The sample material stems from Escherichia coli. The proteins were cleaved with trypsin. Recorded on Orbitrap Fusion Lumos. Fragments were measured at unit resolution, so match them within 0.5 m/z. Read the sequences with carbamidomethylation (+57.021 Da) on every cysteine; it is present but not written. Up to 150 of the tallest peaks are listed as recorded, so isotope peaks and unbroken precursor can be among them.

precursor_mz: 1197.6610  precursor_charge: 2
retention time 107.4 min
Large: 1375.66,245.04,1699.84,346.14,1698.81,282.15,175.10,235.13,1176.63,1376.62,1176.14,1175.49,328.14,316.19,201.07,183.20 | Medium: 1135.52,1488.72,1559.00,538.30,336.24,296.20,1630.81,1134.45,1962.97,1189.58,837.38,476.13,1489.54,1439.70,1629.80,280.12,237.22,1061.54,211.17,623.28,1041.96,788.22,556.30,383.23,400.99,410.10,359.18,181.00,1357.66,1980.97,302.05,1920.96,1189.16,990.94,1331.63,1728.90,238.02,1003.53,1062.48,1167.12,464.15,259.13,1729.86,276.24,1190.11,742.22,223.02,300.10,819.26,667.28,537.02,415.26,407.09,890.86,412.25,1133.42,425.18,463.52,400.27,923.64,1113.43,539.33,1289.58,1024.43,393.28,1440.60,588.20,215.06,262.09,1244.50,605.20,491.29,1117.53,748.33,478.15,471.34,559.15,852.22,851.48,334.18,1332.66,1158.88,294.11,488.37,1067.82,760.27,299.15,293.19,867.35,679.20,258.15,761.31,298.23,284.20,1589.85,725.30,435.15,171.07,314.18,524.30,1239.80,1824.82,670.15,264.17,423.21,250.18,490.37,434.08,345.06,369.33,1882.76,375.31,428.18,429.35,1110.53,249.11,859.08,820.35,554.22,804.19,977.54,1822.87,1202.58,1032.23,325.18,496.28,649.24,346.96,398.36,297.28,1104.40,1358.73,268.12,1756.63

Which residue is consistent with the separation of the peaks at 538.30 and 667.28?
Gap 128.98: glutamate (E), residue mass 129.04.

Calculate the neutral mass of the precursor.
The m/z less the proton mass (1.00728), all multiplied by 2, is 2393.307 Da.

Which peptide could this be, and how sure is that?
VTITPHVAAITRPAEAVEYISR
Probability: 99%

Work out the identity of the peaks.
245.04 (y2-NH3), 175.10 (y1), 201.07 (b2), 183.20 (b2-H2O), 538.30 (y4), 296.20 (b3-H2O), 1134.45 (y10), 837.38 (y7), 1357.66 (b13), 1003.53 (b10), 819.26 (b8 or y7-H2O), 667.28 (y5), 415.26 (b4), 539.33 (y4 isotope), 262.09 (y2), 1117.53 (y10-NH3), 748.33 (b7), 314.18 (b3), 375.31 (y3), 649.24 (b6), 1358.73 (b13 isotope)

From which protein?
Glyoxylate/hydroxypyruvate reductase A (ghrA, Q8X9K1), residues 270 to 291.

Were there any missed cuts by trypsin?
Zero missed sites.

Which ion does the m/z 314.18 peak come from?
The signal at m/z 314.18 is annotated b3: the first 3 residues (VTI), charge 1+.

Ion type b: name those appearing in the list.
b2, b3, b4, b6, b7, b10 and b13.